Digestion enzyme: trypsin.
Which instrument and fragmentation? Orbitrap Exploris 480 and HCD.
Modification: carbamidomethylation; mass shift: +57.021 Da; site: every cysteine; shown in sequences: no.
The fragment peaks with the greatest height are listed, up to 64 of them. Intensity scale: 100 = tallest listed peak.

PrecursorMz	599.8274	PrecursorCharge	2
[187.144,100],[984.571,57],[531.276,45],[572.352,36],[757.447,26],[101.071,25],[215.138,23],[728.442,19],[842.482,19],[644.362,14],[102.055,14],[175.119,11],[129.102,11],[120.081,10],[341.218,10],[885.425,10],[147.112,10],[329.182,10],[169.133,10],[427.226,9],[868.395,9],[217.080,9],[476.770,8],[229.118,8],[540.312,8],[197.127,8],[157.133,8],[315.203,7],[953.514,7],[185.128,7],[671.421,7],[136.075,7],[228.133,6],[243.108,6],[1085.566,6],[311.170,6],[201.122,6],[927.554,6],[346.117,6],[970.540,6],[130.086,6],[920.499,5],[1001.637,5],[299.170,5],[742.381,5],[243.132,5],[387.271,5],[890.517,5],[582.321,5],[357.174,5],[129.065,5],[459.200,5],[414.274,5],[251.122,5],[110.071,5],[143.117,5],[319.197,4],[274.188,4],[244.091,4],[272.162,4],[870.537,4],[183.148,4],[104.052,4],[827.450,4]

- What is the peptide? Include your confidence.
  {"LDQNGVGQLVR": "secure, 99%"}

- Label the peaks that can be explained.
  101.071 = Imm-Q; 175.119 = y1+; 201.122 = a2+; 229.118 = b2+; 274.188 = y2+; 299.170 = GQL internal; 329.182 = a3+; 341.218 = QLV internal; 357.174 = b3+; 387.271 = y3+; 572.352 = y5+; 671.421 = y6+; 728.442 = y7+; 842.482 = y8+; 953.514 = y9-NH3+; 970.540 = y9+; 1085.566 = y10+

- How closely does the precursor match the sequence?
  The calculated value is m/z 599.8306, and the resulting error is -5.3 ppm.